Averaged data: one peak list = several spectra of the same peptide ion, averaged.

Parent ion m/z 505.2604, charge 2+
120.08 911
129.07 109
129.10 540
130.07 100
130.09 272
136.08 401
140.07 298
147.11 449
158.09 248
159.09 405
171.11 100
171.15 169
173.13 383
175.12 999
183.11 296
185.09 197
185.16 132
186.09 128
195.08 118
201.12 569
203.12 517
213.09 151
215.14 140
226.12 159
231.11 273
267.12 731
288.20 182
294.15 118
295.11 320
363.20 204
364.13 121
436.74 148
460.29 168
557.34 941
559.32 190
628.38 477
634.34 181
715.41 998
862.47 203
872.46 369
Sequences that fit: {"M(ox)FSAPTAIR": "99%"}
Chemical formula: C44H72N12O13S
Monoisotopic mass: 1008.5063 Da
From protein: Propionate--CoA ligase (prpE, P77495)
Species: Escherichia coli
Residues whose order the peaks leave open: T6-A7
Explained peaks:
ion	m/z
immonium F	120.08
y1-NH3	158.09
y1	175.12
b2-CH4SO	231.11
a2	267.12
y2	288.20
b2	295.11
b3-H2O	364.13
y4	460.29
y5	557.34
y6	628.38
y7	715.41
y8	862.47

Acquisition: The sample was prepared from Escherichia coli. MS2 fragmentation method: HCD.